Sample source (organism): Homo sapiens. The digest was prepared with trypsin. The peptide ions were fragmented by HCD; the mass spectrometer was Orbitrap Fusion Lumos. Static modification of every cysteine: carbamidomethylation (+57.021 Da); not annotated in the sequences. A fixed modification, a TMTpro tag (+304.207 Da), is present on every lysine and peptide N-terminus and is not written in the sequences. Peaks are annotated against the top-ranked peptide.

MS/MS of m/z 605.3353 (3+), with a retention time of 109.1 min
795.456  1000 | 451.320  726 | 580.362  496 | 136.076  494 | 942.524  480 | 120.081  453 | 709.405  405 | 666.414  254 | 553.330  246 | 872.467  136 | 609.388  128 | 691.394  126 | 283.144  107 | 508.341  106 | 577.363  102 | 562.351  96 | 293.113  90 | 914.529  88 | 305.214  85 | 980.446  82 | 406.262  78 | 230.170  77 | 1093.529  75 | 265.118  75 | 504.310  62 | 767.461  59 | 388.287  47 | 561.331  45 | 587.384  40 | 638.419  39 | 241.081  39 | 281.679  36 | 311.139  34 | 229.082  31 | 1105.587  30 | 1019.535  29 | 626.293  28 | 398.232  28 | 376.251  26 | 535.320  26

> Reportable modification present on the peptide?
No, nothing to report.

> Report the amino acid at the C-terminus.
Lysine, symbol K.

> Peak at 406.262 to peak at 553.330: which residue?
The separation is 147.068, consistent with phenylalanine (F) at residue mass 147.068.

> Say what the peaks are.
y1 451.320 | y2 580.362 | y3 709.405 | y4 872.467 | y5 1019.535 | b1 406.262 | b2 553.330 | b3 666.414 | b4 795.456 | b5 942.524 | b6 1105.587 | y2-H2O 562.351 | y2-H2O²⁺ 281.679 | y3-H2O 691.394 | b2-H2O 535.320 | a3 638.419 | a4 767.461 | a5 914.529 | int. YE-CO 265.118 | int. FY-CO 283.144 | int. YE 293.113 | int. FY 311.139 | imm(F) 120.081 | imm(Y) 136.076 | tag ion 305.214

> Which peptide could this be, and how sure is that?
TFLEFYEEK
Reliability: 0.99

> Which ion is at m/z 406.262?
For m/z 406.262, the assignment is b1: the first residue (T), charge 1+.